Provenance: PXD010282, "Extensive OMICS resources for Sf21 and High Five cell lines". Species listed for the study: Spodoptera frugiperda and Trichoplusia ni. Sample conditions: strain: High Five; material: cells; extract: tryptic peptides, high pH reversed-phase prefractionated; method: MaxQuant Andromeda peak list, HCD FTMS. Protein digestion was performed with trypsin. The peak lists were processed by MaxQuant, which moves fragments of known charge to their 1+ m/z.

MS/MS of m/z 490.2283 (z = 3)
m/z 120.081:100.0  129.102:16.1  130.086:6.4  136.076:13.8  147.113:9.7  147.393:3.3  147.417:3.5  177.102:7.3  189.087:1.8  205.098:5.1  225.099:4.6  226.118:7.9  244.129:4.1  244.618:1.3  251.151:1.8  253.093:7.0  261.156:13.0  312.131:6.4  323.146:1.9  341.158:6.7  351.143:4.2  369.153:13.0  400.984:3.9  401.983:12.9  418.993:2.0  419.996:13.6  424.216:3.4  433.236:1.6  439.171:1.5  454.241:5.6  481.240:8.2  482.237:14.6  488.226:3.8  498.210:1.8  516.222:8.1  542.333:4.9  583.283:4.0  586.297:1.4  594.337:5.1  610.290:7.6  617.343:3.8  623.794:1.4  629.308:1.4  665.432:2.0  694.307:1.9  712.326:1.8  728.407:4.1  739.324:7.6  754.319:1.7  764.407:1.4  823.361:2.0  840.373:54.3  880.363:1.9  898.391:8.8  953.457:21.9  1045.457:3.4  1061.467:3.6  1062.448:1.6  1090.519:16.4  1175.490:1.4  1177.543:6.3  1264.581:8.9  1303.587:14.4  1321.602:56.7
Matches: {"FGSSHITEEGYNK": "99%"}
Mods: none
Formula: C64H93N17O23
Monoisotopic mass: 1467.6630 Da
Intensity explained: 75%
Backbone bonds with an ion: 12 of 12
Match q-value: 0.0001
From protein: tRNA-dihydrouridine(47) synthase [NAD(P)(+)] (LOC113501001, A0A7E5WAS4)
Protein's organism: Trichoplusia ni
Precursor neutral mass: 1467.663 Da
Order not fixed by the main ion series: none
Peak labels: 120.081 is immonium F, 1321.602 is y(12), 840.373 is y(7), 953.457 is y(8), 1090.519 is y(9), 129.102 is y(1)-H2O, 1303.587 is y(12)-H2O, 136.076 is immonium Y, 261.156 is y(2), 369.153 is internal GSSH, 147.113 is y(1), 1264.581 is y(11), 481.240 is y(4), 516.222 is b(5), 610.290 is y(5), 739.324 is y(6), 177.102 is a(2), 312.131 is internal SSH, 130.086 is y(1)-NH3, 1177.543 is y(10), 205.098 is b(2), 225.099 is internal SH, 244.129 is y(2)-NH3, 488.226 is a(5), 424.216 is y(3), 1045.457 is b(10), 498.210 is b(5)-H2O, 251.151 is internal HI, 623.794 is y(11)-H2O++, 629.308 is b(6)